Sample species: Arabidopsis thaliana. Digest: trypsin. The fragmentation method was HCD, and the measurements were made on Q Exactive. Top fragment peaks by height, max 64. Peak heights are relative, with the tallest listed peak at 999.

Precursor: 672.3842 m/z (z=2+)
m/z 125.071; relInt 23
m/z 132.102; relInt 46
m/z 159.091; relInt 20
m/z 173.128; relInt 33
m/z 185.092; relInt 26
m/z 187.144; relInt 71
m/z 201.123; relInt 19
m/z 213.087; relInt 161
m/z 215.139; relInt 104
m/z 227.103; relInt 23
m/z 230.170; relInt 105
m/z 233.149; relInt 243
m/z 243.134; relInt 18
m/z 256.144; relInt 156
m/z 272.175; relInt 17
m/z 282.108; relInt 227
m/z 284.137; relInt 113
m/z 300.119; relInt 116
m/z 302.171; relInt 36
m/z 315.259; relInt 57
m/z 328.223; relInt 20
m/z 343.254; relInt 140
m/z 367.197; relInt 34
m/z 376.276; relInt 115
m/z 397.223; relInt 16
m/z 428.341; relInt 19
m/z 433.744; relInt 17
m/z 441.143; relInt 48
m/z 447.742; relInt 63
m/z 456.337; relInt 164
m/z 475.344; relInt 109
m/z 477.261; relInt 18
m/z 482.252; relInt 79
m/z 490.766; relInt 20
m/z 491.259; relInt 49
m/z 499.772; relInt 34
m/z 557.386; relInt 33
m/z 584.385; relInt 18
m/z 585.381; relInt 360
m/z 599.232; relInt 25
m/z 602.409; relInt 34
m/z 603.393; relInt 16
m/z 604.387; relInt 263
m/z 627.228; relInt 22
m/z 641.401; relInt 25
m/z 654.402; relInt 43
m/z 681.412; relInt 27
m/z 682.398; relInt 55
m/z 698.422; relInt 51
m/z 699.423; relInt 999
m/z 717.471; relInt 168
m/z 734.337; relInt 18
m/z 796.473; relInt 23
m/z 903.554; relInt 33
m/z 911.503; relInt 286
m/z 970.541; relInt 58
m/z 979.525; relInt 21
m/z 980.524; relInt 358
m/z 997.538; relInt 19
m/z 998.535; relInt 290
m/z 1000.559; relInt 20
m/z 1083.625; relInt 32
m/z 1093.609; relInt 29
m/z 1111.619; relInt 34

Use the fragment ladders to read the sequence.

The neutral mass calculated from the precursor m/z 672.3842 and charge 2+ is 1342.754 Da.

b ions: N-terminus first, starting mass one proton (1.007):
b1 343.254: +342.247 = L/I with the terminal +229.16
b2 456.337: +113.083 = L/I
b3 585.381: +129.044 = E
b4 699.423: +114.042 = N
b5 796.473: +97.050 = P
b6 911.503: +115.030 = D
b7 998.535: +87.032 = S
b8 1111.619: +113.084 = L/I
Between the last b ion and the whole peptide (MH+ - H2O): 214.13 = a gap (could be L/I + T, in either order)

What the steps support is [TMT6plex]-LLENPDSL<gap 214.13>; they leave the rest open. Each L may be isoleucine.

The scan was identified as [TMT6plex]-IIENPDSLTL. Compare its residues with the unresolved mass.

- TL: calculated 214.132, observed 214.13
The peptide's calculated mass is 1342.755 Da.

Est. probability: 99%
Matched peaks: 132.102: y1+, 173.128: internal SL-CO, 185.092: internal PD-CO, 201.123: internal SL, 213.087: internal PD, 215.139: y2-H2O+, 230.170: whole tag, 233.149: y2+, 243.134: internal IE, 282.108: internal PDS-H2O, 300.119: internal PDS, 302.171: internal SLT, 315.259: a1+, 328.223: y3-H2O+, 343.254: b1+, 428.341: a2+, 456.337: b2+, 557.386: a3+, 585.381: b3+, 681.412: b4-H2O+, 682.398: b4-NH3+, 699.423: b4+, 796.473: b5+, 911.503: b6+, 970.541: a7+, 980.524: b7-H2O+, 998.535: b7+, 1083.625: a8+, 1093.609: b8-H2O+, 1111.619: b8+